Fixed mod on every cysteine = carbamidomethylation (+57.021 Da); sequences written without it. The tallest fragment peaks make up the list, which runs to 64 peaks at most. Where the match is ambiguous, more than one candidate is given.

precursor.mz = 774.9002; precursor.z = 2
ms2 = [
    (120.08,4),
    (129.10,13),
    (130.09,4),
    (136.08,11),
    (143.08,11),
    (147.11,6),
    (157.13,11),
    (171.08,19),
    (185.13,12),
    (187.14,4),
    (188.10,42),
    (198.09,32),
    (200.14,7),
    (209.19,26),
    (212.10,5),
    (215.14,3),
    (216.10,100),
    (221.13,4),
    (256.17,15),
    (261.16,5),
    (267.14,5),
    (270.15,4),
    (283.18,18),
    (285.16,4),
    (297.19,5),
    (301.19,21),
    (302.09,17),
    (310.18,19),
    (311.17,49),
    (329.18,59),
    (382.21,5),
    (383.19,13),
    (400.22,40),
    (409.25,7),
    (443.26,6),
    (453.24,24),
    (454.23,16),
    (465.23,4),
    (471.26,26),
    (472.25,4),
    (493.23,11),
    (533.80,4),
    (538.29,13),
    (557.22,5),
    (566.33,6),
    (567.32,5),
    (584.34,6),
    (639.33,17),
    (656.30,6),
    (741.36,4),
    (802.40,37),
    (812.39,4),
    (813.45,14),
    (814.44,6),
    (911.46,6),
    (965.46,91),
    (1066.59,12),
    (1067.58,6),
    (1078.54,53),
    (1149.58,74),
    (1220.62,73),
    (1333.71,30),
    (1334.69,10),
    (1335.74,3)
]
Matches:
1. NTLAAIYYTEVYK: high, 99%
Modified residues: none
Precursor error: -0.8 ppm
Share of listed intensity explained: 82%
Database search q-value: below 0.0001
Protein match: Oligopeptidase F (BSQ49_00910, A0A3S6QM91)
Position in protein: 225-237
Protein's organism: Liquorilactobacillus hordei
Assigned peaks: 147.11 y1, 310.18 y2, 538.29 y4, 639.33 y5, 802.40 y6, 965.46 y7, 1078.54 y8, 1149.58 y9, 1220.62 y10, 1333.71 y11, 216.10 b2, 329.18 b3, 400.22 b4, 471.26 b5, 584.34 b6, 129.10 y1-H2O, 130.09 y1-NH3, 198.09 b2-H2O, 311.17 b3-H2O, 382.21 b4-H2O, 383.19 b4-NH3, 453.24 b5-H2O, 454.23 b5-NH3, 566.33 b6-H2O, 567.32 b6-NH3, 188.10 a2, 301.19 a3, 443.26 a5, 143.08 internal AA, 157.13 internal LA-CO, 185.13 internal LA, 187.14 internal TL-CO, 215.14 internal TL, 256.17 internal LAA, 493.23 internal YTEV, 557.22 internal YYTE, 136.08 immonium Y

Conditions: Label-free proteomics of water kefir lactic acid bacteria (Lactobacillus nagelii and Lactobacillus hordei) grown alone or in co-culture with Saccharomyces cerevisiae, to predict metabolic exchange between bacteria and yeast. Cultures were grown in water kefir medium for 10 h in triplicate; this dataset holds a single-culture L. hordei run. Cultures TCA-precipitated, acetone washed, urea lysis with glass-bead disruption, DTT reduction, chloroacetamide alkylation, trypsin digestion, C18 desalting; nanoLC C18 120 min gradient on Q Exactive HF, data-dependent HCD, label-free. The protein sample was treated with trypsin for digestion. The instrument in this experiment was Q Exactive HF; ions were fragmented by HCD.